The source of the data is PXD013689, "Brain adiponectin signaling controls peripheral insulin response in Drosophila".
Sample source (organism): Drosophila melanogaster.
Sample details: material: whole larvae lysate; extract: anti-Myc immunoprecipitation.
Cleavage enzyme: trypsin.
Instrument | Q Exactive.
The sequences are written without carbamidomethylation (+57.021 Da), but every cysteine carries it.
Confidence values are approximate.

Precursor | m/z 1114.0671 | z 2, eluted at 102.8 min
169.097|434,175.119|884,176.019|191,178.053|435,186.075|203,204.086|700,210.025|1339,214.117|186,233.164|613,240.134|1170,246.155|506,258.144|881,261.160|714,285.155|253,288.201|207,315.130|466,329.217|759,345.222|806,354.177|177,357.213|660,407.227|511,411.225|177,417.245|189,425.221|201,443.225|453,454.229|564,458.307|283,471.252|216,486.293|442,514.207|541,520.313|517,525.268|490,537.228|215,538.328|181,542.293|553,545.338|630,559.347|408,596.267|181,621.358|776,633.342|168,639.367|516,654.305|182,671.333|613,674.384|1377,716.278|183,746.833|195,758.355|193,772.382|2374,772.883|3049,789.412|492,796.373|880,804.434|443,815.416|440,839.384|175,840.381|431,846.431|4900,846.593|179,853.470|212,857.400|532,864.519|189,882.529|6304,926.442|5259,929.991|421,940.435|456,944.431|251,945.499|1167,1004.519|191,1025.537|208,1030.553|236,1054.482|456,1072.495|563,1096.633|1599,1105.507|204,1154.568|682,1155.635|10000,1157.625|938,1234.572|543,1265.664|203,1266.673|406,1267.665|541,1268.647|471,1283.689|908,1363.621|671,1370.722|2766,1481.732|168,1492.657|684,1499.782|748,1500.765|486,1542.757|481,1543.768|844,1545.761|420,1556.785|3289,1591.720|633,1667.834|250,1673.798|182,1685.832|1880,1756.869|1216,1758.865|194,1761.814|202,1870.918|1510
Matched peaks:
175.119: y1
246.155: y2
345.222: y3
458.307: y4
545.338: y5
674.384: y6
789.412: y7
846.431: y8
945.499: y9
1155.635: y11
1283.689: y12
1370.722: y13
1556.785: y15
1685.832: y16
1756.869: y17
1870.918: y18
258.144: b3
357.213: b4
471.252: b5
542.293: b6
671.333: b7
857.400: b9
944.431: b10
1072.495: b11
772.382: y7-17
1266.673: y12-17
633.342: y12-18^2
1667.834: y16-18
169.097: b2-18
240.134: b3-18
454.229: b5-17
525.268: b6-17
654.305: b7-17
839.384: b9-18
1054.482: b11-18
329.217: a4
214.117: int VN
285.155: int AVN
315.130: int NAE
Shortlist:
* VSAVNAEGESQPLVGDESIVAR - 99%
Cleavages seen: 17 of 21
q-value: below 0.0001
Source protein: Bent, isoform F (bt, D1YSG0)
Residues: 4852-4873
Species: Drosophila melanogaster
Residues whose order the peaks leave open: V1-A3, G8-E9, P12-L13